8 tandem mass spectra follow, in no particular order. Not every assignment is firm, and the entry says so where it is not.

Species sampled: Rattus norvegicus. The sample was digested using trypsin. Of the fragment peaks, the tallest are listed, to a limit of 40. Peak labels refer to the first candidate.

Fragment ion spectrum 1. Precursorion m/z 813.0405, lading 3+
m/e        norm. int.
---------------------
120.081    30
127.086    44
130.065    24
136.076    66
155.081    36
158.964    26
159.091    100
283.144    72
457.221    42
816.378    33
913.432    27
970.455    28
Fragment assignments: 816.378 y8, 913.432 y9, 457.221 y9++, 970.455 y10, 283.144 a2, 127.086 int(GP-CO), 155.081 int(GP), 120.081 immonium F, 136.076 immonium Y, 159.091 immonium W
ID: YFENGKDVNDWVGPPNNN[Deamidated]GATK
Estimated probability: 0.40
Also possible: YFENGKDVNDWVGPPN[Deamidated]NNGATK [0.10]; YFENGKDVNDWVGPPNN[Deamidated]NGATK [0.10]
Same sequence; the site is what is uncertain.

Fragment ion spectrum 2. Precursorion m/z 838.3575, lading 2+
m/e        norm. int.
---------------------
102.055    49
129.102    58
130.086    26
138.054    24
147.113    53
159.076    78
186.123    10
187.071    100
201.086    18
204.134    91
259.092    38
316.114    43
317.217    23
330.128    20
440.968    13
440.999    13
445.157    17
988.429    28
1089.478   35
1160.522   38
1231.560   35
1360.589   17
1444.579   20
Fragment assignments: 147.113 y1, 204.134 y2, 317.217 y3, 988.429 y9, 1089.478 y10, 1160.522 y11, 1231.560 y12, 1360.589 y13, 187.071 b2, 316.114 b3, 445.157 b4, 129.102 y1-H2O, 130.086 y1-NH3, 186.123 y2-H2O, 159.076 a2, 201.086 int(AE), 259.092 int(EE), 330.128 int(AEE), 102.055 immonium E
ID: DAEEAATGEC[Carbamidomethyl]TTTLGK with a sodium ion in place of a proton (+21.982 Da) (unlocalised)
Estimated probability: 0.90

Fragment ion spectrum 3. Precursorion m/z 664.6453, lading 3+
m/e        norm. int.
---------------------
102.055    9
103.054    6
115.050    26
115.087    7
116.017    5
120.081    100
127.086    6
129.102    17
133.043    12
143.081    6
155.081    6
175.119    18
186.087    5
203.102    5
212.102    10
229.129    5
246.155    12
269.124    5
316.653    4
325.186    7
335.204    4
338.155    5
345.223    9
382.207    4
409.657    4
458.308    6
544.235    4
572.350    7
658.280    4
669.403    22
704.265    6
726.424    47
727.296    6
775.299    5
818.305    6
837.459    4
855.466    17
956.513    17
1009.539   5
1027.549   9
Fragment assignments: 175.119 y1, 246.155 y2, 345.223 y3, 458.308 y4, 572.350 y5, 669.403 y6, 335.204 y6++, 726.424 y7, 855.466 y8, 956.513 y9, 1027.549 y10, 115.050 b1, 186.087 b2, 544.235 b5, 658.280 b6, 818.305 b7, 409.657 b7++, 229.129 y2-NH3, 837.459 y8-H2O, 1009.539 y10-H2O, 127.086 int(GP-CO), 155.081 int(GP), 212.102 int(PN), 269.124 int(GPN), 325.186 int(PNL), 382.207 int(GPNL), 102.055 immonium E, 120.081 immonium F, 133.043 immonium C(cam)
ID: [Carbamyl]-AADKDNC[Carbamidomethyl]FATEGPNLVAR
Estimated probability: 0.85
Precursor mass error: -1.3 ppm

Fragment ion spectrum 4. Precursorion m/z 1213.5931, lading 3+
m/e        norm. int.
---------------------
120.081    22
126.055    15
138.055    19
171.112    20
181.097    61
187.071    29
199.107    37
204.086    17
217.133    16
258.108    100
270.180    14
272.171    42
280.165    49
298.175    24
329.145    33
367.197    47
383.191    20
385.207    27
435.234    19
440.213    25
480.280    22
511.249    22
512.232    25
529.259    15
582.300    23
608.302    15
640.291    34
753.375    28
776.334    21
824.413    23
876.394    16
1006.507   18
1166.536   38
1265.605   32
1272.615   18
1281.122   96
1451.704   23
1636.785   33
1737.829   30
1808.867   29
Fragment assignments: no assignments
ID: no reliable match

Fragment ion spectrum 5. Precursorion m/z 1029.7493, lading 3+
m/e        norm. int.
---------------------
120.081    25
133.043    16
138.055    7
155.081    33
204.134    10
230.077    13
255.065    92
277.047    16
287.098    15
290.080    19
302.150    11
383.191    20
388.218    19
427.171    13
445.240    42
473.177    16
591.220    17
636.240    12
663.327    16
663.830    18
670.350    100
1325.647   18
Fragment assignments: 204.134 y2, 388.218 y4, 445.240 y5, 670.350 y7, 1325.647 y13, 663.327 y13++, 230.077 b2, 287.098 b3, 473.177 b4, 636.240 b5, 155.081 int(PG), 290.080 int(C[Carbamidomethyl]E), 302.150 int(PGF), 383.191 int(PGLD), 591.220 int(PGFC[Carbamidomethyl]E), 120.081 immonium F, 133.043 immonium C(cam), 663.830 y13++ isotope
ID: [Carbamidomethyl]-GDGWYC[Carbamidomethyl]EC[Carbamidomethyl]SPGFC[Carbamidomethyl]EPGLDC[Carbamidomethyl]LPQGPSGK
Estimated probability: 0.40

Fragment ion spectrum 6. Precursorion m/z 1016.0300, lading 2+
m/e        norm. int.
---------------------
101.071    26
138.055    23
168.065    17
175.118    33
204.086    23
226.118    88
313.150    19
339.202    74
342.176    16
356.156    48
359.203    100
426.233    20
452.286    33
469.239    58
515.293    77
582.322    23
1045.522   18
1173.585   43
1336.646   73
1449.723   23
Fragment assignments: 175.118 y1, 359.203 y3, 515.293 y5, 1045.522 y10, 1173.585 y12, 1336.646 y13, 1449.723 y14, 356.156 b3, 469.239 b4, 582.322 b5, 342.176 y3-NH3, 226.118 int(PQ), 339.202 int(PQL), 452.286 int(PQLL), 101.071 immonium Q
ID: [Carbamyl]-SPQLLIYGASSLQDGVPSR
Estimated probability: 0.80

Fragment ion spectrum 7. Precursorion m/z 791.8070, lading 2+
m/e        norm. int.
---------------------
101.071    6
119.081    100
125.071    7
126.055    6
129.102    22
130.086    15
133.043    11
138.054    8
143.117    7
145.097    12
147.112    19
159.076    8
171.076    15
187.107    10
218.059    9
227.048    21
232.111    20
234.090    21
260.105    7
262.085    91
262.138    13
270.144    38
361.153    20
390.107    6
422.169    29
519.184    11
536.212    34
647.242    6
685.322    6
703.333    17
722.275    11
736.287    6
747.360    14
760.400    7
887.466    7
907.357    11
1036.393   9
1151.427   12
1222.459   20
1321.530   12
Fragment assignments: 147.112 y1, 262.138 y2, 422.169 y3, 536.212 y4, 722.275 y5, 907.357 y7, 1036.393 y8, 1151.427 y9, 1222.459 y10, 1321.530 y11, 262.085 b2, 361.153 b3, 129.102 y1-H2O, 130.086 y1-NH3, 519.184 y4-NH3, 234.090 a2, 232.111 int(C[Carbamidomethyl]V-CO), 260.105 int(C[Carbamidomethyl]V), 390.107 int(NC[Carbamidomethyl]D), 133.043 immonium C(cam)
ID: TC[Carbamidomethyl]VADENAE[Carbamidomethyl]NC[Carbamidomethyl]DK
Estimated probability: 0.60
Also possible: TC[Carbamidomethyl]VADE[Carbamidomethyl]NAENC[Carbamidomethyl]DK [0.10]
Same sequence; the site is what is uncertain.

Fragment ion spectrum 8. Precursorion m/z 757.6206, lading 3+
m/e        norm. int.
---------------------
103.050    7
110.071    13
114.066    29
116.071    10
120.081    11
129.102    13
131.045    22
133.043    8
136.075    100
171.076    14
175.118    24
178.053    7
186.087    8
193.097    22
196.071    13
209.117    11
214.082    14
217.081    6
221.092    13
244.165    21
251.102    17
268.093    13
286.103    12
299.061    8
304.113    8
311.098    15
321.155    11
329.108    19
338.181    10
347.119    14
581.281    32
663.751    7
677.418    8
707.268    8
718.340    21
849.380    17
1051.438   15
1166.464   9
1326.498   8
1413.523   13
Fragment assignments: 175.118 y1, 338.181 y2, 581.281 y4, 718.340 y5, 849.380 y6, 1051.438 y8, 1166.464 y9, 1326.498 y10, 663.751 y10++, 1413.523 y11, 707.268 y11++, 131.045 b1, 347.119 b3, 321.155 y2-NH3, 214.082 b2-H2O, 329.108 b3-H2O, 103.050 a1, 186.087 int(GAG), 193.097 int(YG-CO), 217.081 int(TD), 221.092 int(YG), 251.102 int(YS), 110.071 immonium H, 133.043 immonium C(cam), 136.075 immonium Y
ID: [Carbamyl]-STDYGAGYSC[Carbamidomethyl]DSDMHGWYR
Estimated probability: 0.85
Precursor mass error: -1.3 ppm